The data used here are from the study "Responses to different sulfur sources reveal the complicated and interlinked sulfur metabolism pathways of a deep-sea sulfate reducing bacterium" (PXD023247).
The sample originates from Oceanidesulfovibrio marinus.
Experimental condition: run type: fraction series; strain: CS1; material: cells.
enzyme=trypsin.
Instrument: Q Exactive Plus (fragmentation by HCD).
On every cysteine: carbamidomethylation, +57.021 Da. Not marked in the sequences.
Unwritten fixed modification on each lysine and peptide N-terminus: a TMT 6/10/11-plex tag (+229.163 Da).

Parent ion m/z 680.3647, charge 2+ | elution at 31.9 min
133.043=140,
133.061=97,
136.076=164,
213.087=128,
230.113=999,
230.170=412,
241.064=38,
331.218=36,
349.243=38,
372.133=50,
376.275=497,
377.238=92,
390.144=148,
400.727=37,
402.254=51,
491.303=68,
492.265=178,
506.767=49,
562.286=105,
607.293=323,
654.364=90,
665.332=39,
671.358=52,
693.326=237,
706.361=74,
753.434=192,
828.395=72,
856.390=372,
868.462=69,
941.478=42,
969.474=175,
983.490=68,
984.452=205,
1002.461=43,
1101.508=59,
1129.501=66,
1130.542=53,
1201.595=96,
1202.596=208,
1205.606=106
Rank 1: FDDVYDK
Reliability: confident, 99%
Other possibilities: none
PTMs: only the fixed ones; Precursor mass error: +1.8 ppm; Measured neutral mass: 1358.715 Da; Order not fixed by the main ion series: none
Interpreted peaks:
- 376.275: y1
- 491.303: y2
- 654.364: y3
- 753.434: y4
- 868.462: y5
- 983.490: y6
- 377.238: b1
- 492.265: b2
- 607.293: b3
- 706.361: b4
- 984.452: b6
- 349.243: a1
- 671.358: parent-H2O²⁺
- 136.076: immonium Y
- 230.170: intact tag